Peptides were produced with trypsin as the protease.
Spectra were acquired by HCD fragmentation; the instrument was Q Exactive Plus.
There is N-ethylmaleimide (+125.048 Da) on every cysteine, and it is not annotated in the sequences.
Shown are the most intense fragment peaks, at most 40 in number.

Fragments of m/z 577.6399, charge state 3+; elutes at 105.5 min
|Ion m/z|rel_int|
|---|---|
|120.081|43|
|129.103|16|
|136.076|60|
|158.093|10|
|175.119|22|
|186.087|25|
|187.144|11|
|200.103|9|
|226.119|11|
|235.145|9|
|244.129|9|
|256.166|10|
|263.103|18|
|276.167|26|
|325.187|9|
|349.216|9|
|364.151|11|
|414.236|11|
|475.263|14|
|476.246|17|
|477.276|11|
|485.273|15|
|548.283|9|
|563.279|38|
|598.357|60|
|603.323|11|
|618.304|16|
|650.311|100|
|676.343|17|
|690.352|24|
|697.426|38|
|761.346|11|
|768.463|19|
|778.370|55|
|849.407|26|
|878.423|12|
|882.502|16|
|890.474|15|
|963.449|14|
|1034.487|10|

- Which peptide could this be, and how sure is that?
  DKVAALVANAQSSAETR (prob. 0.99)

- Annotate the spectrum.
  y1-NH3+ = 158.093, y1+ = 175.119, AN internal = 186.087, AQ internal = 200.103, b2-H2O+ = 226.119, b2+ = 244.129, AAL internal = 256.166, y2+ = 276.167, b3-H2O+ = 325.187, b7++ = 349.216, b4+ = 414.236, y4+ = 476.246, b10++ = 477.276, b5+ = 485.273, y5+ = 563.279, b6+ = 598.357, y6+ = 650.311, b7+ = 697.426, y7-NH3+ = 761.346, b8+ = 768.463, y7+ = 778.370, y8+ = 849.407, b9+ = 882.502, y9+ = 963.449, y10+ = 1034.487

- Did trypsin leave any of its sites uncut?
  1 skipped, after K2.

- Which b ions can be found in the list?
  b2, b4, b5, b6, b7, b8, b9 and b10.